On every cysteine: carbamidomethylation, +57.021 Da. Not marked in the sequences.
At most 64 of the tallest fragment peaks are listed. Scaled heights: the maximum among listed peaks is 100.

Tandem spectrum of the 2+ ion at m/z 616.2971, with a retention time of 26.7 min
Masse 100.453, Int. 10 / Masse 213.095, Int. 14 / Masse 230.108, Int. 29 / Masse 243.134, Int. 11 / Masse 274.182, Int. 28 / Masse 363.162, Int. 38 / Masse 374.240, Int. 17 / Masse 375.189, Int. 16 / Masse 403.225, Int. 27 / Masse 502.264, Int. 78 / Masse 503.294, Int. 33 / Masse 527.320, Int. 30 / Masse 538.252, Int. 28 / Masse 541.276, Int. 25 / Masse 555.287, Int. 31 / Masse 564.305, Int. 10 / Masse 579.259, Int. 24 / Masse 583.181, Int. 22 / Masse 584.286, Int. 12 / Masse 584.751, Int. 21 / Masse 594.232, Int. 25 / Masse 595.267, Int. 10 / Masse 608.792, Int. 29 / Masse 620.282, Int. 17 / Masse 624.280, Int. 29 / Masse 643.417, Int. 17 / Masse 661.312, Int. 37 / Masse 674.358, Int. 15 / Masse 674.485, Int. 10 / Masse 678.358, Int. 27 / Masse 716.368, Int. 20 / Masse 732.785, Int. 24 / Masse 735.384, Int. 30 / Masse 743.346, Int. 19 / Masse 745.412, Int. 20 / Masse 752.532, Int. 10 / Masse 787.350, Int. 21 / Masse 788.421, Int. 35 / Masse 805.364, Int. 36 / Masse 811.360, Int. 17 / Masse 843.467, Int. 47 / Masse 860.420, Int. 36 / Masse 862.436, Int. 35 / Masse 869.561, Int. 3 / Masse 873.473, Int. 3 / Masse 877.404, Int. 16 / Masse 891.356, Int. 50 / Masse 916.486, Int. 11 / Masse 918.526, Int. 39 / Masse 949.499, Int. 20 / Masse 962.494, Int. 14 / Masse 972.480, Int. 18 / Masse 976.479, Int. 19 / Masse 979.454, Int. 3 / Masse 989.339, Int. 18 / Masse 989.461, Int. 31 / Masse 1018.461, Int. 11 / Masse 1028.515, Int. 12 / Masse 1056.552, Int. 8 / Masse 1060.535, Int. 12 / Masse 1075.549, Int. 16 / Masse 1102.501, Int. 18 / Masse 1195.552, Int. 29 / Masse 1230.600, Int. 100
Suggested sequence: LEEDGWVEVR
ID confidence: strong
Other candidates: none in contention
Theoretical neutral mass: 1230.5881 Da
Error: -6.8 ppm
Share of listed intensity explained: 11%
Precursor neutral mass: 1230.580 Da
Peak annotations: b2 = 243.134, y2 = 274.182, y3 = 403.225, y6 = 745.412, b7-H2O = 811.360, y7 = 860.420, y8 = 989.461

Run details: This sample is of Periconia digitata origin. Sample details: strain: Y3 (CNCM I-4278); material: mycelium. Digestion of the proteins employed trypsin. The measurements were made on timsTOF Pro.